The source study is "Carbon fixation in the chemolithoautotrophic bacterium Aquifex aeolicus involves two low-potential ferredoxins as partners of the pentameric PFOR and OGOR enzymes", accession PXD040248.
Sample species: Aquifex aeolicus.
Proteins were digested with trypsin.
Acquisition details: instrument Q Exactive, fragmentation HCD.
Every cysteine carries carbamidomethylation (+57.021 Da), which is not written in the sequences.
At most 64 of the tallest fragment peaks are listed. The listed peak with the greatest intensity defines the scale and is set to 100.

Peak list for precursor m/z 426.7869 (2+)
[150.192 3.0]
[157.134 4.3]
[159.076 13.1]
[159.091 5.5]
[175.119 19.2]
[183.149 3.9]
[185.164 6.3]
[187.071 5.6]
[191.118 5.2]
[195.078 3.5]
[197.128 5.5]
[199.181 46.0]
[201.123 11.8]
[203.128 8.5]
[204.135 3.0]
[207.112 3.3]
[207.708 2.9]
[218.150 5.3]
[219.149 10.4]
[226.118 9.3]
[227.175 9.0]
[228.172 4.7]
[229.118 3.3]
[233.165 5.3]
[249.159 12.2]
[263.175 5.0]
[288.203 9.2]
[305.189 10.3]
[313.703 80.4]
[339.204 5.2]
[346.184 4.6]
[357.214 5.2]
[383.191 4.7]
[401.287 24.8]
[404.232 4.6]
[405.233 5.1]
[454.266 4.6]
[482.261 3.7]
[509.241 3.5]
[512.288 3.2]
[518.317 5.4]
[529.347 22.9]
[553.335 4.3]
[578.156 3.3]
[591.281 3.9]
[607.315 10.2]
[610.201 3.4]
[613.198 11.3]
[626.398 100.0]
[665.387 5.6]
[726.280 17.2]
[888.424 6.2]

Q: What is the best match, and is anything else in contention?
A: LLPQILR
Probability correct: 0.98
Close rivals: none

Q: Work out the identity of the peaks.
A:
ion	m/z
y5+	626.398
y5++	313.703
a2+	199.181
y3+	401.287
y4+	529.347
y1+	175.119
y5-NH3++	305.189
int(PQ)	226.118
y2+	288.203
b2+	227.175
int(LPQ)	339.204

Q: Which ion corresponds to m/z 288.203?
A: Ion: y2+. m/z: 288.203. Corresponds to the last 2 residues (LR), charge 1+.

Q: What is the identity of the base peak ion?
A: The ion at m/z 626.398 is y5+, corresponding to the last 5 residues (PQILR), charge 1+.